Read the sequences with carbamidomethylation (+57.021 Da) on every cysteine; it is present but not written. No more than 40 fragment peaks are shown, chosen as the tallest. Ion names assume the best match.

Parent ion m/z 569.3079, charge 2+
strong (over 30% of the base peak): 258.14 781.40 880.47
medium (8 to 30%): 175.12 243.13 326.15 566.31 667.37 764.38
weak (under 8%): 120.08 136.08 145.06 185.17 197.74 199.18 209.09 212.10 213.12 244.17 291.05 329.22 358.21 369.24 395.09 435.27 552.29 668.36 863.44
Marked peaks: 175.12 [y1]; 435.27 [y3]; 566.31 [y4]; 667.37 [y5]; 781.40 [y6]; 880.47 [y7]; 145.06 [b2]; 258.14 [b3]; 764.38 [y6-NH3]; 863.44 [y7-NH3]; 120.08 [F immonium]
Call: SGLVNTMFLR
Confidence: 99%
Modifications: none
Elemental formula: C50H84N14O14S
Precursor error: +0.0 ppm
Intensity explained: 79%
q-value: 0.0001
From protein: Transport and Golgi organization protein 1 isoform X1 (LOC113497733, A0A7E5VY16)
Position in protein: 82-91
Residues whose order the peaks leave open: S1-G2, F8-L9

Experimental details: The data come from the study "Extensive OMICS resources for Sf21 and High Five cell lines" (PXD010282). Organisms in this study: Spodoptera frugiperda and Trichoplusia ni. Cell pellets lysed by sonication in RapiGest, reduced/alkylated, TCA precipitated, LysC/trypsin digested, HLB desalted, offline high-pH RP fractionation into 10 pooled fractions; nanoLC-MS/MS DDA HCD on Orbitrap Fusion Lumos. Conditions of this sample: strain: High Five; material: cells; extract: tryptic peptides, high pH reversed-phase prefractionated; method: MaxQuant Andromeda peak list, HCD FTMS. For digestion, trypsin was used. The peak lists were processed by MaxQuant, which moves fragments of known charge to their 1+ m/z.